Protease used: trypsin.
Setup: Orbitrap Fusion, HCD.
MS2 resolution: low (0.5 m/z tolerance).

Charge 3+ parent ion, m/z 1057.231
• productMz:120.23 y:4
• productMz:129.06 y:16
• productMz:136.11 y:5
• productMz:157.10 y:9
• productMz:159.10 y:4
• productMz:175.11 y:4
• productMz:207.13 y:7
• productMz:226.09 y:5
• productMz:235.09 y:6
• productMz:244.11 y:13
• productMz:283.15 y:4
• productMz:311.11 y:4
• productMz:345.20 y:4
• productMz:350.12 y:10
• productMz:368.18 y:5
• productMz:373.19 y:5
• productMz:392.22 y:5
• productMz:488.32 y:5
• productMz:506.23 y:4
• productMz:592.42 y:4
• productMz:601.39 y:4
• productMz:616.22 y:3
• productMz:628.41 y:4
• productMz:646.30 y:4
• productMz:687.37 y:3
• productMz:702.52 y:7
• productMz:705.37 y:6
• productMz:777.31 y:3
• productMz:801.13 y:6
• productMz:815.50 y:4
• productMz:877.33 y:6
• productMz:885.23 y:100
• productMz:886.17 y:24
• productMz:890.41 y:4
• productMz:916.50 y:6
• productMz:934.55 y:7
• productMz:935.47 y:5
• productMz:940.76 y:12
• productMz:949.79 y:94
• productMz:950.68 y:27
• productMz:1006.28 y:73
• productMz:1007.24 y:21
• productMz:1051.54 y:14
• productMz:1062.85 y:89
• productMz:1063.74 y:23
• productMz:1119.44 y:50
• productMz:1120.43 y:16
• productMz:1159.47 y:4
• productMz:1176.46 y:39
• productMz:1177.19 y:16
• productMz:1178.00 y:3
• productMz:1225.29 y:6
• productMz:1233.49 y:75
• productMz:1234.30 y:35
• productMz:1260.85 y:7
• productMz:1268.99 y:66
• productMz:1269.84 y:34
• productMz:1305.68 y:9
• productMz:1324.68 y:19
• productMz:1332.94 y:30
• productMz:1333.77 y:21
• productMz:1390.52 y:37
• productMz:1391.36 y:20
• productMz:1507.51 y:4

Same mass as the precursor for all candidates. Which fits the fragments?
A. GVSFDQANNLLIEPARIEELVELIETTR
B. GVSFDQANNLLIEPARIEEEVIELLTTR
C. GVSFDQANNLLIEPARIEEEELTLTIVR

The peptide is GVSFDQANNLLIEPARIEEEELTLTIVR (C). A count of matched b and y ions gives 19 for A, 19 for B and 24 for C.

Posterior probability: 0.99
Explained peaks: F immonium (120.23), a2+ (129.06), b2+ (157.10), y1+ (175.11), b3-H2O+ (226.09), b3+ (244.11), b4-H2O+ (373.19), y4+ (488.32), b5+ (506.23), y5+ (601.39), b6-H2O+ (616.22), b7-H2O+ (687.37), y6+ (702.52), b7+ (705.37), y7+ (815.50), y15++ (885.23), b9-NH3+ (916.50), y16-H2O++ (940.76), y16++ (949.79), y17++ (1006.28), parent-H2O+++ (1051.54), y18++ (1062.85), y19++ (1119.44), b11+ (1159.47), y20++ (1176.46), y21++ (1233.49), y22++ (1268.99), y23++ (1332.94), y24++ (1390.52), y26++ (1507.51)